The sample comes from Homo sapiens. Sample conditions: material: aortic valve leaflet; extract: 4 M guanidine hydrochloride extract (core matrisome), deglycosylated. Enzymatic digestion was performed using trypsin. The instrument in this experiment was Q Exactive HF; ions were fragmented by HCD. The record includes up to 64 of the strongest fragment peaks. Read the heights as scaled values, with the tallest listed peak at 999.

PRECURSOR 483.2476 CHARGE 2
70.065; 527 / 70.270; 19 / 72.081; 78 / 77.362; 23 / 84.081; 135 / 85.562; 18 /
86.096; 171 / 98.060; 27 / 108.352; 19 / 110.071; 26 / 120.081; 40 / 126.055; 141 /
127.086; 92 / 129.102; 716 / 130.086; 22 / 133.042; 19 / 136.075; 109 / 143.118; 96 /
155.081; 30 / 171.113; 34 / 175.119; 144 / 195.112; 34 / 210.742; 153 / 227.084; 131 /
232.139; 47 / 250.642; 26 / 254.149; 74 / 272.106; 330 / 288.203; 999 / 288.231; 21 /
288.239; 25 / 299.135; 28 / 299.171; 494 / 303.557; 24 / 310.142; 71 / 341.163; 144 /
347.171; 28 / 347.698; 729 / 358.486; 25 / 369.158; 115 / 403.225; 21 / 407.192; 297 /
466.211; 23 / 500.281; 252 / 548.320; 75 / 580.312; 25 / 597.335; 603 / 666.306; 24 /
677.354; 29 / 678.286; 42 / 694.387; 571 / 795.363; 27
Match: C(pyrocam)KPPPDIR
Reliability: favoured, 75%
Neutral mass: 964.481 Da
Marked peaks:
70.065; 527 [immonium P] / 70.270; 19 [?] / 72.081; 78 [?] / 77.362; 23 [?] / 84.081; 135 [immonium K-NH3] / 85.562; 18 [?] /
86.096; 171 [immonium L/I] / 98.060; 27 [?] / 108.352; 19 [?] / 110.071; 26 [?] / 120.081; 40 [?] / 126.055; 141 [?] /
127.086; 92 [?] / 129.102; 716 [?] / 130.086; 22 [?] / 133.042; 19 [?] / 136.075; 109 [?] / 143.118; 96 [?] /
155.081; 30 [?] / 171.113; 34 [?] / 175.119; 144 [y1] / 195.112; 34 [internal PP] / 210.742; 153 [?] / 227.084; 131 [?] /
232.139; 47 [?] / 250.642; 26 [y4 2+] / 254.149; 74 [?] / 272.106; 330 [b2] / 288.203; 999 [y2] / 288.231; 21 [?] /
288.239; 25 [?] / 299.135; 28 [?] / 299.171; 494 [y5 2+] / 303.557; 24 [?] / 310.142; 71 [internal PPD] / 341.163; 144 [a3] /
347.171; 28 [?] / 347.698; 729 [y6 2+] / 358.486; 25 [?] / 369.158; 115 [b3] / 403.225; 21 [y3] / 407.192; 297 [internal PPPD] /
466.211; 23 [b4] / 500.281; 252 [y4] / 548.320; 75 [?] / 580.312; 25 [y5-NH3] / 597.335; 603 [y5] / 666.306; 24 [?] /
677.354; 29 [y6-NH3] / 678.286; 42 [b6] / 694.387; 571 [y6] / 795.363; 27 [?]